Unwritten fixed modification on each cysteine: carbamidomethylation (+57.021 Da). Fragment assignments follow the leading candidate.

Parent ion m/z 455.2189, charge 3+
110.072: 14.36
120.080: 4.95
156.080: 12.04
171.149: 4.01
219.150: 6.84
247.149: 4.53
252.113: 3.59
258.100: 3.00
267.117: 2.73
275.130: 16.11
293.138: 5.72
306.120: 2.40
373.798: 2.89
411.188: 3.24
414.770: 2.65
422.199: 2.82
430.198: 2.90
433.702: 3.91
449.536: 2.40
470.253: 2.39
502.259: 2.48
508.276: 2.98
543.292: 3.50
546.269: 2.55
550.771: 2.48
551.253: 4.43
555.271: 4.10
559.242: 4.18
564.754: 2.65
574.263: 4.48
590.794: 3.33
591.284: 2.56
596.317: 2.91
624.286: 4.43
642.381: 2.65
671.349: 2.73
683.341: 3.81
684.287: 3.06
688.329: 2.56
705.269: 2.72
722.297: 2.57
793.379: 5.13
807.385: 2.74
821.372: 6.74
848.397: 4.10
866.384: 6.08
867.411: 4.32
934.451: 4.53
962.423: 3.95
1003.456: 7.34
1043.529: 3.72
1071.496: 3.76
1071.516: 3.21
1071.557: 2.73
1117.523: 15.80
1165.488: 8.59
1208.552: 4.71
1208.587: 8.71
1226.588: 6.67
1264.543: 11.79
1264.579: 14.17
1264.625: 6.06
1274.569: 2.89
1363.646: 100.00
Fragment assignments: 110.072: imm. H, 120.080: imm. F, 156.080: y(1), 219.150: a(2), 247.149: b(2), 293.138: y(2), 411.188: b(7)++, 422.199: y(10)+++, 430.198: y(3), 433.702: y(7)++, 449.536: precursor-NH3+++, 543.292: y(4), 555.271: b(5), 624.286: y(10)-NH3++, 793.379: a(7), 821.372: b(7), 848.397: y(7)-H2O, 934.451: b(8), 1003.456: y(8), 1043.529: a(9), 1071.516: b(9), 1117.523: y(9), 1208.587: b(10), 1264.579: y(10), 1363.646: precursor
Plausible peptides:
* VFNHGEHIHHH (0.99)
PTMs: none; Precursor mass error: +1.4 ppm; Matched intensity: 61%; Bond coverage: 9 of 10; Order not shown by the fragments: E6-H7

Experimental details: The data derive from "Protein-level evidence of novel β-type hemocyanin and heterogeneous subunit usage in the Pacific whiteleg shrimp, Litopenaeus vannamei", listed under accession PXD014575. The sample derives from Penaeus vannamei. Digestion was done with trypsin. Recorded on TripleTOF 5600.